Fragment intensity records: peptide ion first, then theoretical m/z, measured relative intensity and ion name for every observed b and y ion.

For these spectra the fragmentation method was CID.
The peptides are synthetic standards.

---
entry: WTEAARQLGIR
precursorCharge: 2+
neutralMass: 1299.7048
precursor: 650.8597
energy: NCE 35
peak_mz: [288.134,288.203,345.224,358.180,371.738,407.256,417.177,422.209,442.775,458.309,478.751,488.214,507.262,507.296,557.820,559.251,563.804,586.367,715.352,742.468,813.505,843.411,884.542,956.495,1013.516,1013.585,1126.600]
height: [9,9,15,1,2,4,3,3,100,15,2,2,9,9,17,3,1,33,15,5,4,10,2,15,21,21,63]
assignment: ["b2","y2","y3","b6++","y6++","y7++","b3","b7++","y8++","y4","b8++","b4","b9++","y9++","y10++","b5","b10++","y5","b6","y6","y7","b7","y8","b8","b9","y9","b10"]

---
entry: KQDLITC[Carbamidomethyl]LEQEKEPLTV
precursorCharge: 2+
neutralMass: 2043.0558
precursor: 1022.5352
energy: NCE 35
peak_mz: [332.218,372.188,429.271,472.258,485.272,551.284,558.313,593.322,598.356,615.313,673.337,686.408,699.404,743.882,780.403,808.403,815.451,856.930,859.434,894.458,913.472,943.509,958.488,963.996,972.518,1072.552,1101.561,1185.636,1229.620,1345.667,1358.662,1446.714,1486.757,1559.799,1615.800,1672.883,1787.910,1825.936,1915.968]
height: [1,7,31,1,6,3,6,1,29,2,1,24,14,3,3,29,14,12,11,8,79,13,27,100,42,16,35,13,25,17,38,38,27,7,69,12,6,1,1]
assignment: ["y3","b3","y4","y8++","b4","b9++","y5","y10++","b5","b10++","y11++","y6","b6","b12++","y13++","b13++","y7","b14++","b7","y15++","b15++","y8","y16++","b16++","b8","y9","b9","y10","b10","y11","b11","y12","b12","y13","b13","y14","y15","b15","y16"]

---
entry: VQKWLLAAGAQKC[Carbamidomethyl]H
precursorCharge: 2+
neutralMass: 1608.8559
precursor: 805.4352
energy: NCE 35
peak_mz: [228.134,316.107,356.229,386.182,420.261,421.701,444.202,478.243,484.290,534.785,542.309,572.261,627.824,643.298,647.885,655.393,691.872,700.320,727.900,755.901,768.477,771.357,839.514,842.394,910.551,955.478,967.572,1038.609,1068.562,1166.668,1254.641,1294.763,1382.736,1454.794]
height: [3,13,7,1,3,1,13,1,3,1,34,7,13,14,2,34,89,86,12,5,48,71,30,100,43,79,10,16,61,19,55,24,15,20]
assignment: ["b2","y2","b3","y7++","b7++","y8++","y3","y9++","b9++","y10++","b4","y4","y11++","y5","b12++","b5","y12++","y6","b13++","y13++","b6","y7","b7","y8","b8","y9","b9","b10","y10","b11","y11","b12","y12","b13"]

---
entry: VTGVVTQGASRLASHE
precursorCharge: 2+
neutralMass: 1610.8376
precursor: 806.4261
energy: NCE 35
peak_mz: [258.145,285.119,357.213,372.151,443.188,456.282,464.236,528.265,528.793,556.273,557.329,578.789,585.336,620.854,628.323,664.370,677.857,685.388,706.368,712.374,732.900,742.409,756.892,799.406,813.446,870.443,900.479,927.464,1055.523,1056.580,1156.571,1169.664,1240.701,1255.639,1327.733,1354.707,1411.729,1464.792,1512.776]
height: [6,19,18,31,13,8,1,5,5,15,5,17,1,4,25,2,9,7,32,15,54,40,26,18,2,19,2,93,33,36,94,31,100,43,66,1,5,1,1]
assignment: ["b3","y2","b4","y3","y4","b5","y9++","y10++","b11++","y5","b6","y11++","b12++","b13++","y12++","b14++","y13++","b7","y14++","y6","b15++","b8","y15++","y7","b9","y8","b10","y9","y10","b11","y11","b12","b13","y12","b14","y13","y14","b15","y15"]

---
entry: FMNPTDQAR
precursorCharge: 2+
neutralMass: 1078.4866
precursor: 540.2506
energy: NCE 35
peak_mz: [175.119,245.124,246.156,279.116,295.648,344.175,374.215,393.159,401.196,466.716,489.242,490.212,590.289,591.260,687.342,706.286,801.385,834.345,905.382,932.425]
height: [1,1,4,29,1,4,9,39,44,5,3,1,4,2,100,7,85,1,2,2]
assignment: ["y1","y4++","y2","b2","y5++","y6++","y3","b3","y7++","y8++","y4","b4","y5","b5","y6","b6","y7","b7","b8","y8"]

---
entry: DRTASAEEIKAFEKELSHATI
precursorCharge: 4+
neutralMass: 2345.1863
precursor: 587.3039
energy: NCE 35
peak_mz: [222.614,233.150,266.130,272.135,300.171,301.648,321.184,343.185,367.856,373.183,385.706,391.535,392.208,430.691,440.558,441.246,444.220,449.753,458.586,483.572,487.233,514.275,526.270,528.278,531.252,569.285,582.309,602.289,623.327,634.998,641.362,658.677,660.333,687.375,692.360,724.854,731.332,743.917,744.394,770.404,788.902,808.438,853.423,860.374,872.959,898.499,908.478,909.965,951.994,953.481,973.458,987.513,1022.011,1027.542,1057.529,1101.553,1172.591,1174.610,1245.647,1319.659,1448.702,1486.826,1576.797]
height: [1,34,2,7,2,2,2,12,13,4,3,2,1,9,6,13,13,10,16,4,6,15,39,30,44,60,1,54,57,7,32,4,27,42,19,80,74,25,8,32,53,25,8,100,8,5,2,4,1,5,76,2,1,1,1,6,1,1,1,1,1,1,1]
assignment: ["b4++","y2","b5++","b2","y8+++","b6++","y6++","y9+++","b10+++","b3","y7++","b11+++","y10+++","b8++","b12+++","y4","b4","y8++","y12+++","b13+++","b9++","y9++","b14+++","y5","b5","b15+++","y15+++","b6","y11++","y17+++","y6","y18+++","b12++","y12++","y19+++","b13++","b7","y13++","y20+++","y7","b14++","y14++","b15++","b8","y15++","y8","y16++","b16++","y17++","b17++","b9","y18++","b18++","y9","b19++","b10","b11","y10","y11","b12","b13","y13","b14"]

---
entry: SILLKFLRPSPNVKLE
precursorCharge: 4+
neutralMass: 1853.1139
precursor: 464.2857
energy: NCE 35
peak_mz: [148.060,195.123,201.123,244.658,261.145,278.197,301.679,314.207,324.552,347.201,350.205,351.731,384.896,385.913,389.239,408.273,418.264,427.292,433.919,442.248,456.278,476.617,486.324,488.308,489.301,514.312,520.298,532.000,534.850,552.007,555.386,569.694,576.840,578.366,589.701,602.351,626.892,650.375,683.914,699.404,702.455,714.422,733.448,786.436,797.496,815.539,827.506,854.038,883.488,971.640,1039.589,1068.693]
height: [1,1,6,1,1,1,1,1,1,1,1,1,1,1,4,1,1,1,2,1,2,1,1,5,2,5,1,1,1,100,1,2,1,4,2,1,1,2,4,1,1,1,1,1,1,1,1,1,1,1,1,1]
assignment: ["y1","y3++","b2","y4++","y2","b5++","y5++","b3","b8+++","y9+++","y6++","b6++","y10+++","b10+++","y3","b7++","b11+++","b4","y11+++","y8++","b12+++","y12+++","b8++","y4","b13+++","y13+++","y9++","b14+++","b9++","y14+++","b5","b15+++","y10++","b10++","y15+++","y5","b11++","y11++","b12++","y6","b6","y12++","b13++","y7","b14++","b7","y14++","b15++","y8","b8","y9","b9"]

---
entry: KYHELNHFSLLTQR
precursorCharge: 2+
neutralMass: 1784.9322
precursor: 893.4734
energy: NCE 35
peak_mz: [292.166,303.178,404.225,429.224,432.751,501.280,517.309,558.267,558.301,578.780,614.844,630.393,635.322,671.351,679.365,717.425,742.388,747.894,785.394,806.418,829.426,864.494,922.453,1001.553,1069.521,1115.596,1156.553,1228.680,1269.637,1357.722,1382.722,1483.769,1494.781,1611.828,1657.844]
height: [2,2,9,5,1,1,12,8,8,1,2,9,2,18,10,30,1,100,16,4,72,47,17,43,15,51,4,48,11,26,9,2,5,10,1]
assignment: ["b2","y2","y3","b3","y7++","y8++","y4","b4","y9++","b9++","y10++","y5","b10++","b5","y11++","y6","b12++","y12++","b6","b13++","y13++","y7","b7","y8","b8","y9","b9","y10","b10","y11","b11","b12","y12","b13","y13"]

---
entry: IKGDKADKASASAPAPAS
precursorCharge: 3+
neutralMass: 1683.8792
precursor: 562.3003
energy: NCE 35
peak_mz: [177.087,242.186,274.140,299.208,307.187,345.177,364.701,414.235,428.748,442.230,464.267,479.254,507.783,513.267,536.767,542.330,543.301,586.817,600.299,613.367,622.336,636.333,670.862,671.336,693.847,706.381,722.357,728.394,754.907,758.368,786.405,790.426,829.405,856.489,927.526,957.500,1014.558,1085.595,1172.627,1243.664,1411.754]
height: [1,1,9,1,1,1,1,1,1,1,1,1,1,1,1,1,1,1,1,1,4,1,1,1,1,100,2,1,1,1,1,13,1,1,1,1,1,1,1,1,1]
assignment: ["y2","b2","y3","b3","b6++","y4","b7++","b4","b8++","y5","b9++","y11++","b10++","y6","y12++","b5","b11++","b12++","y7","b6","b13++","y14++","b14++","y8","y15++","b15++","y16++","b7","b16++","y9","y17++","b17++","y10","b8","b9","y11","b10","b11","b12","b13","b15"]

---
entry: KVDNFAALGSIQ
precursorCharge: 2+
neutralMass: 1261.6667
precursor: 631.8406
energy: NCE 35
peak_mz: [228.171,260.160,338.177,343.198,347.193,404.214,430.237,457.241,502.264,517.298,558.806,588.335,604.309,659.372,675.346,746.383,806.441,859.467,916.489,920.484,1003.521,1035.510,1116.605,1134.579]
height: [2,16,1,4,5,30,4,4,11,35,33,36,92,22,32,40,5,71,14,3,24,7,100,2]
assignment: ["b2","y2","b6++","b3","y3","y4","b8++","b4","b10++","y5","b11++","y6","b5","y7","b6","b7","y8","b8","b9","y9","b10","y10","b11","y11"]

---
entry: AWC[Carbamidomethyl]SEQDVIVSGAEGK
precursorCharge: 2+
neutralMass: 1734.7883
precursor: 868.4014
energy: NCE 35
peak_mz: [258.124,333.177,380.714,404.214,418.154,430.248,461.235,505.186,548.267,551.791,616.312,634.229,647.336,659.828,739.843,760.420,762.288,832.883,859.488,877.315,974.515,976.383,1089.467,1102.574,1188.535,1231.616,1275.567,1318.649,1332.589,1403.626,1478.679,1532.669,1589.690]
height: [5,5,1,3,17,1,23,6,100,3,11,7,99,1,77,90,15,22,42,5,38,47,59,46,72,22,22,59,2,14,24,16,5]
assignment: ["b2","y3","y8++","y4","b3","y9++","y5","b4","y6","y11++","y12++","b5","y7","y13++","y14++","y8","b6","y15++","y9","b7","y10","b8","b9","y11","b10","y12","b11","y13","b12","b13","y14","b14","b15"]

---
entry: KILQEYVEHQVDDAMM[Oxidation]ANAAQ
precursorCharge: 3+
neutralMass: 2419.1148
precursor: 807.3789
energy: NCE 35
peak_mz: [242.168,242.186,289.151,306.689,355.270,388.221,403.194,474.231,483.329,502.277,612.372,621.266,634.835,684.370,709.295,741.883,752.307,773.817,775.435,799.396,823.344,823.351,834.915,874.503,900.435,938.371,969.404,973.953,1003.546,1009.471,1033.433,1053.398,1066.493,1089.975,1102.012,1137.530,1140.605,1146.517,1152.466,1268.663,1280.525,1367.732,1597.786,1799.863]
height: [1,1,1,1,1,1,2,1,1,1,1,1,2,8,1,5,3,2,5,7,2,2,4,1,1,1,1,11,1,17,1,2,18,1,38,100,2,1,1,1,1,1,1,1]
assignment: ["b4++","b2","y3","b5++","b3","b6++","y4","y5","b4","b8++","b5","y6","b10++","b11++","y13++","b12++","y7","y14++","b6","b13++","y8","y15++","b14++","b7","b15++","y9","y17++","b16++","b8","b17++","y18++","y10","b18++","y19++","b19++","b20++","b9","y20++","y11","b10","y12","b11","b13","b15"]

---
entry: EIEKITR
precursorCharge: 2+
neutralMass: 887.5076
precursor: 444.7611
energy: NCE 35
peak_mz: [175.119,243.134,250.639,259.176,276.167,307.181,372.177,380.240,389.251,500.271,517.346,613.356,646.388,714.403,759.472]
height: [64,92,33,58,47,11,42,32,100,10,52,10,94,14,28]
assignment: ["y1","b2","b4++","y4++","y2","b5++","b3","y6++","y3","b4","y4","b5","y5","b6","y6"]